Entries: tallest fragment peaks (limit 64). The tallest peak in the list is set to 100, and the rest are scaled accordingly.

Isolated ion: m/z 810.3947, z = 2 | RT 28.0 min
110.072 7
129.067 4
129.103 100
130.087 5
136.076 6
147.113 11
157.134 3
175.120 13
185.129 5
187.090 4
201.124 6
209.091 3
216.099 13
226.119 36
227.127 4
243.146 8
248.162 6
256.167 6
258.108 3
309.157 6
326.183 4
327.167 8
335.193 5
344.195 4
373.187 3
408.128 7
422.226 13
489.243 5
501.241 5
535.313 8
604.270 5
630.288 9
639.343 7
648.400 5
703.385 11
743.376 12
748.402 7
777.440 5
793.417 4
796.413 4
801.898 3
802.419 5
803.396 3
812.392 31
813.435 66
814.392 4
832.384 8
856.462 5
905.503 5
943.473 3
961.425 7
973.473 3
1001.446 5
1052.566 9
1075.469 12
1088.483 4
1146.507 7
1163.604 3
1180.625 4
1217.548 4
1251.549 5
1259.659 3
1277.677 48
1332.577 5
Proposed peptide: ALAIYSPHEGGYEGR
Posterior probability: 0.70
Also possible: AIAIYSPHEGGYEGR 0.20
The sequence fits with Ile and with Leu.
Assignments for the first candidate: 110.072 is H immonium; 136.076 is Y immonium; 157.134 is a2; 175.120 is y1; 185.129 is b2; 256.167 is b3; 1001.446 is y9; 1088.483 is y10; 1251.549 is y11
Probable second peptide in the scan: TNKPQFQEIISSTK (2+), giving 147.113 is y1; 216.099 is b2; 248.162 is y2; 335.193 is y3; 344.195 is b3; 422.226 is y4; 535.313 is y5; 648.400 is y6; 777.440 is y7; 905.503 is y8; 973.473 is b8; 1052.566 is y9; 1180.625 is y10; 1277.677 is y11

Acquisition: The enzyme used for digestion was trypsin. Spectra were acquired by HCD fragmentation.